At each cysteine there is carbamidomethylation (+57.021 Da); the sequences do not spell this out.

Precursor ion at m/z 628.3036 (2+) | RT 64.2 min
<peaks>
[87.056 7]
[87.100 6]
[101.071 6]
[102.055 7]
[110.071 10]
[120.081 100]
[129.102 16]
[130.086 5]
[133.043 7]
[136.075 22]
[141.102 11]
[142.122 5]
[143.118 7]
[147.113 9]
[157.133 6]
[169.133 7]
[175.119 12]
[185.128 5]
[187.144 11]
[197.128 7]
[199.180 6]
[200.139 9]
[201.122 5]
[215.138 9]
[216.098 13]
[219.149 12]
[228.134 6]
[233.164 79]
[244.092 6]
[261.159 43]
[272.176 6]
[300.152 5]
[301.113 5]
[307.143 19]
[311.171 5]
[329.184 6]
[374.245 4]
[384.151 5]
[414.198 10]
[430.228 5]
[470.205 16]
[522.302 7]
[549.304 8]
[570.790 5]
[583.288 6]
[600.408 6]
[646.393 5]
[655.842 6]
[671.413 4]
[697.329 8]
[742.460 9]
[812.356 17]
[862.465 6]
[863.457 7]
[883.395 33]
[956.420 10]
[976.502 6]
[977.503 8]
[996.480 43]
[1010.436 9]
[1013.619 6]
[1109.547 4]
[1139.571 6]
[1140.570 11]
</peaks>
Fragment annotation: {"y(1) +K": 147.113, "y(4) +GPE": 430.228, "y(8)": 956.420, "b(7)": 883.395, "y(1)-H2O": 129.102, "y(1)-NH3": 130.086, "y(8)-NH3++": 470.205, "a(2)": 272.176, "immonium E": 102.055, "immonium F": 120.081, "immonium Y": 136.075}
ID: LWDYTFGPEK (confidence 0.45)
Neutral mass: 1254.593 Da

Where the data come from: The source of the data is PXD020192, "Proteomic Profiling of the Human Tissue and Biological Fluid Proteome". Taxonomy: Homo sapiens. Experimental condition: material: frontal cortex; clinical group: normal. Digested with trypsin. How were the spectra acquired? On Q Exactive HF, using HCD.